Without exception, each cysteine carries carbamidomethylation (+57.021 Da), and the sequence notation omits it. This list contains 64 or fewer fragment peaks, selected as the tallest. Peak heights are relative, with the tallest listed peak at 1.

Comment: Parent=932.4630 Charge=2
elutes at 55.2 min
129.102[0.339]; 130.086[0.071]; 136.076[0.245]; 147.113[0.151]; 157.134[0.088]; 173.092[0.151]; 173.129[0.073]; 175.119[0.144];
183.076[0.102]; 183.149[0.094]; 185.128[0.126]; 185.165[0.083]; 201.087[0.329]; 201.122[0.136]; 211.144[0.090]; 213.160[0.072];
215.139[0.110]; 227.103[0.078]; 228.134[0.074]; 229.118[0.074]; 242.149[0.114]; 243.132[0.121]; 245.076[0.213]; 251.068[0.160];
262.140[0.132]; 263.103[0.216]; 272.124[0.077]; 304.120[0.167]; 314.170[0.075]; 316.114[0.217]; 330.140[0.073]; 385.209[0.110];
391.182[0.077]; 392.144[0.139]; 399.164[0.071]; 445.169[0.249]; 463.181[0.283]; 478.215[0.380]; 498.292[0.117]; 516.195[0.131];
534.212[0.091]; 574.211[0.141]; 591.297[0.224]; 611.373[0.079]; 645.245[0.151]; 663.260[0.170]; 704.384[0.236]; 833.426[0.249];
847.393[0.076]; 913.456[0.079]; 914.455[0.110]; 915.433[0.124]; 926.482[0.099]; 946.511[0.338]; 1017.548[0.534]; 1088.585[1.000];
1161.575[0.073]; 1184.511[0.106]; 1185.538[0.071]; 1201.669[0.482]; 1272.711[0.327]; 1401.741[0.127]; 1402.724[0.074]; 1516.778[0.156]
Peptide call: EAFDEAIAALELLSEDK
Chance of being right: 0.99
Other candidates: nothing close
Chemical formula: C82H130N18O31
Calculated mass: 1862.9149 Da
Mass error: -1.9 ppm
Backbone bonds with an ion: 15 of 16
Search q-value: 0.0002
Residues the ladder does not order: E1-A2
Labelled peaks:
mz,ion
1088.59,y10
1017.55,y9
1201.67,y11
478.22,y4
129.10,y1-H2O
946.51,y8
201.09,b2
1272.71,y12
463.18,b4
445.17,b4-H2O
833.43,y7
704.38,y6
591.30,y5
316.11,int(DEA)
263.10,int(FD)
245.08,int(DE)
663.26,b6
1516.78,y14
147.11,y1
173.09,a2
574.21,b5-H2O
392.14,int(FDE)
201.12,int(LS)
262.14,y2
1401.74,y13
185.13,int(AI)
243.13,int(LE)
215.14,int(LE-CO)
385.21,int(EAIA)
183.08,b2-H2O
157.13,int(AI-CO)
391.18,y3
314.17,int(EAI)
173.13,int(LS-CO)
130.09,y1-NH3

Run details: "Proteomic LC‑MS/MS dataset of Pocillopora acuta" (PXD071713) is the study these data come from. Sample from Pocillopora acuta. Recorded for this sample: material: whole larvae (pool of 10); time: planula larva. The digestion used trypsin. Mass spectrometer: Q Exactive HF. Fragmentation method: HCD.